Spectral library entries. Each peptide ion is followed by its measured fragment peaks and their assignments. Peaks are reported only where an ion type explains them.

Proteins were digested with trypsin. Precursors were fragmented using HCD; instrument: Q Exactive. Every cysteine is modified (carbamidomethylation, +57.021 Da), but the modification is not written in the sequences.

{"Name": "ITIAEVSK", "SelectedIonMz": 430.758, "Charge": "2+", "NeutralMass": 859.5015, "mz_array": [72.081, 74.060, 84.081, 86.096, 102.055, 129.102, 130.086, 147.113, 187.144, 197.128, 215.139, 234.144, 314.170, 333.213, 415.217, 462.253, 533.295, 646.375, 747.426], "intensity_array": [17, 5, 6, 100, 3, 7, 6, 6, 25, 5, 17, 6, 5, 5, 3, 3, 6, 7, 4], "annotation": ["immonium V", "immonium T", "immonium K-NH3", "immonium L/I", "immonium E", "y1-H2O", "y1-NH3", "y1", "a2", "b2-H2O", "b2", "y2", "int(IAE)", "y3", "int(TIAE)", "y4", "y5", "y6", "y7"]}
Assignment confidence: very strong

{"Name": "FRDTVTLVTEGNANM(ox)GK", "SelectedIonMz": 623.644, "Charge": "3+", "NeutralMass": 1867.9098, "mz_array": [351.169, 401.215, 465.214, 536.250, 586.293, 643.316, 702.355, 707.310, 720.372, 772.363, 805.460, 833.453, 836.356, 873.406, 904.521, 932.519, 937.403], "intensity_array": [8, 9, 18, 13, 10, 31, 30, 57, 41, 10, 21, 100, 17, 21, 27, 32, 32], "annotation": ["y3", "y4-CH4SO", "y4", "y5", "y6-CH4SO", "y7-CH4SO", "b6-H2O", "y7", "b6", "y8-CH4SO", "a7", "b7", "y8", "y9-CH4SO", "a8", "b8", "y9"]}
Assignment confidence: very strong